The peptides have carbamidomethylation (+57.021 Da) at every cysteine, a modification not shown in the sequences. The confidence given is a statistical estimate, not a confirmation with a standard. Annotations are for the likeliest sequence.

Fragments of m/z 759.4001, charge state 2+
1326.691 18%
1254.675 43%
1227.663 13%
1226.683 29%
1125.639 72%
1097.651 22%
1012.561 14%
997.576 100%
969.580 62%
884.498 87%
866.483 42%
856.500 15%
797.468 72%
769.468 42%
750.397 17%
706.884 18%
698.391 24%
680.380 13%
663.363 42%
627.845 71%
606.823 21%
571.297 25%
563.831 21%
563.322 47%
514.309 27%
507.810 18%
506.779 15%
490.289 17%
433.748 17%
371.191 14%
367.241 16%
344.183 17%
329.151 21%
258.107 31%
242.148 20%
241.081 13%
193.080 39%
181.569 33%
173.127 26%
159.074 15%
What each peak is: 159.074: int AS, 193.080: y_2, 242.148: int LQ, 258.107: int QE, 367.241: b_3, 371.191: int LQE, 433.748: b_8-H2O^2, 490.289: b_9-H2O^2, 514.309: b_4, 563.322: b_10^2, 627.845: b_11^2, 663.363: b_12^2, 680.380: b_6-H2O, 698.391: b_6, 706.884: b_13^2, 750.397: precursor-H2O^2, 769.468: a_7, 797.468: b_7, 856.500: a_8, 866.483: b_8-H2O, 884.498: b_8, 969.580: a_9, 997.576: b_9, 1125.639: b_10, 1226.683: a_11, 1254.675: b_11
Shortlist:
1. LPRFPSVSLQEASS - confident, 99%
Chemical formula: C67H108N18O22
Share of listed intensity explained: 78%
Bonds covered: 10 of 13
Source protein: Proline-rich protein 4 (PRR4, Q16378)
Residues: 104-117
Protein's organism: Homo sapiens
Observed mass: 1516.786 Da
Order taken from the database: L1-R3, P5-S6

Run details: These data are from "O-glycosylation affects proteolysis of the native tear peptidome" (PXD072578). organism=Homo sapiens. Recorded for this sample: material: tear fluid; extract: endogenous peptides (10 kDa filtrate). No protease was added before measurement. Note that the data were acquired on Orbitrap Eclipse with HCD fragmentation.